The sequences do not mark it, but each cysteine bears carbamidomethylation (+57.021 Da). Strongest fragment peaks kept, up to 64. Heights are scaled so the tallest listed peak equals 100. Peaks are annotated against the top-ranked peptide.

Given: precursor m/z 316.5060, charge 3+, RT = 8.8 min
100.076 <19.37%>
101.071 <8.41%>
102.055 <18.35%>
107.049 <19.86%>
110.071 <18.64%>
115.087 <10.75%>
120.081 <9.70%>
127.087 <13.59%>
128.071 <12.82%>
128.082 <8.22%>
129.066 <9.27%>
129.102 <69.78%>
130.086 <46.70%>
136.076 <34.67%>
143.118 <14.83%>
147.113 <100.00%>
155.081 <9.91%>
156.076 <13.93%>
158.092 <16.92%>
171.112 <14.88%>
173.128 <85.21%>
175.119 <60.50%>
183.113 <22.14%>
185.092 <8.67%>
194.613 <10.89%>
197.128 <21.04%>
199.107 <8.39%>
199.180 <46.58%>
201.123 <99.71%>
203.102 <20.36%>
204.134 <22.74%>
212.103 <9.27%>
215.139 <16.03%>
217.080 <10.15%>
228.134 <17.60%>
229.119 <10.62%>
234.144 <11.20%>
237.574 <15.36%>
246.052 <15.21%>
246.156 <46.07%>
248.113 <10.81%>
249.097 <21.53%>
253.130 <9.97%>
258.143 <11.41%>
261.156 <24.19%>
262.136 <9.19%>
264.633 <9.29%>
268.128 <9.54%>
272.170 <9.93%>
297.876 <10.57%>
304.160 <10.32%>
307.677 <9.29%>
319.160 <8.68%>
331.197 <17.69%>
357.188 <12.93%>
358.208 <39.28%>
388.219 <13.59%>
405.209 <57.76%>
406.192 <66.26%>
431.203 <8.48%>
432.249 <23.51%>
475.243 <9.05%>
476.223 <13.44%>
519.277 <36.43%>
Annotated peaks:
a1 101.07
imm. H 110.07
y1-H2O 129.10
y1-NH3 130.09
y1 147.11
y2 204.13
internal PGG 212.10
y5^2 228.13
b2-H2O 248.11
b2-NH3 249.10
y3 261.16
y4 358.21
b4-H2O 475.24
b4-NH3 476.22
Peptide call: QHLNPPGGK [0.99]
Modified residues: none
Protein match: Jupiter microtubule associated homolog 2 (JPT2, Q9H910)
Residues: 82-90
Organism: Homo sapiens
Neutral mass: 946.496 Da

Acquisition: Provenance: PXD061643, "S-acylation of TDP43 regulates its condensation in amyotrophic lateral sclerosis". Origin (species): Homo sapiens. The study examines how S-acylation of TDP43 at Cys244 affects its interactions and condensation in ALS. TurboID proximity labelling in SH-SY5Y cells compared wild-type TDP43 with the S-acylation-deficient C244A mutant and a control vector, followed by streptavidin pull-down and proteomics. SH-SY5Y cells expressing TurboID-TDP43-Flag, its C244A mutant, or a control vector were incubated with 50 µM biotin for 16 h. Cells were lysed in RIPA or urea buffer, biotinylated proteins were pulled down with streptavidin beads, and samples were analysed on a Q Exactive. Experimental condition: strain: SH-SY5Y; material: cells; genotype: TurboID-TDP43 wild type; extract: streptavidin pull-down. enzyme=trypsin. Acquired on Q Exactive with HCD.